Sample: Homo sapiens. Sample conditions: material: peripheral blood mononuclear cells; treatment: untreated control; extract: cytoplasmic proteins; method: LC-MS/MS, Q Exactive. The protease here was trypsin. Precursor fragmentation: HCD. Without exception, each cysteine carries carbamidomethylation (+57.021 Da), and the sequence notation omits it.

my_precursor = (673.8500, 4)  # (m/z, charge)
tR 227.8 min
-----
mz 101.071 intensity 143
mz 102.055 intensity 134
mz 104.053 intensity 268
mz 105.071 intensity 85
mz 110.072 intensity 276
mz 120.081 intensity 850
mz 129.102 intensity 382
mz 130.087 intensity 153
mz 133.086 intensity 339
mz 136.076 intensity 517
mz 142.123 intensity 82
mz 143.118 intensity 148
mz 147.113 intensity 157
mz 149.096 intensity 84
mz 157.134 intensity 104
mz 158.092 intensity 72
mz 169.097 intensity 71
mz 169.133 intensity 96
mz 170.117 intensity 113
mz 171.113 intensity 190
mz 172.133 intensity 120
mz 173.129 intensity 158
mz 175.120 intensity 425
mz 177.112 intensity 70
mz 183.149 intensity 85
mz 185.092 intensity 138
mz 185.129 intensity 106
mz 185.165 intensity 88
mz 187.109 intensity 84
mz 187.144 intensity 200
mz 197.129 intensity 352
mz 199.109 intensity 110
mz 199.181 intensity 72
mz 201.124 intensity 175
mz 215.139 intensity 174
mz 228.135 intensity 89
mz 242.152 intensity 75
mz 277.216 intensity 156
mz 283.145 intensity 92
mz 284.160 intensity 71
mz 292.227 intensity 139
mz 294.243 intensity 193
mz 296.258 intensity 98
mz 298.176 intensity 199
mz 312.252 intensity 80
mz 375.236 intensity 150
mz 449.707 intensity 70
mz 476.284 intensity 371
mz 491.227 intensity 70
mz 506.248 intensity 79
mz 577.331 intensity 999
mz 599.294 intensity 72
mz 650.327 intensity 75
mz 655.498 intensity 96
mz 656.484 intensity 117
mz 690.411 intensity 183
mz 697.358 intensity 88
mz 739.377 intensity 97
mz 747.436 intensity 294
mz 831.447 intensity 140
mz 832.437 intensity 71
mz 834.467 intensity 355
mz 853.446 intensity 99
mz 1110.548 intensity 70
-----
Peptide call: LTTPTYGDLN[+0.9840]HLVSLTMSGITTSLR
Confidence: probable
Not ruled out: LTTPTYGDLNHLVSLTMSGITTSLR picked at isotope +1, unlikely
Either deamidation, or the instrument picked a heavier isotope.
Chemical formula: C117H194N30O40S
Calculated mass: 2691.3789 Da
From protein: Tubulin beta-1 chain (TUBB1, Q9H4B7)
Protein positions: 217-241
Organism: Homo sapiens
Stretches of unproven order: L1-T2, T3-M17, S23-L24
Fragment assignments, taking the likeliest candidate: {"104.053": "imm(M)", "110.072": "imm(H)", "136.076": "imm(Y)", "143.118": "internal-GI-CO", "158.092": "y1-NH3", "169.097": "internal-VS-H2O", "171.113": "internal-GI", "173.129": "internal-SL-CO", "175.120": "y1", "187.109": "internal-VS", "187.144": "a2", "197.129": "b2-H2O", "199.109": "internal-TP", "201.124": "internal-SL", "215.139": "b2", "298.176": "b3-H2O", "375.236": "y3", "476.284": "y4", "577.331": "y5", "690.411": "y6", "747.436": "y7", "834.467": "y8"}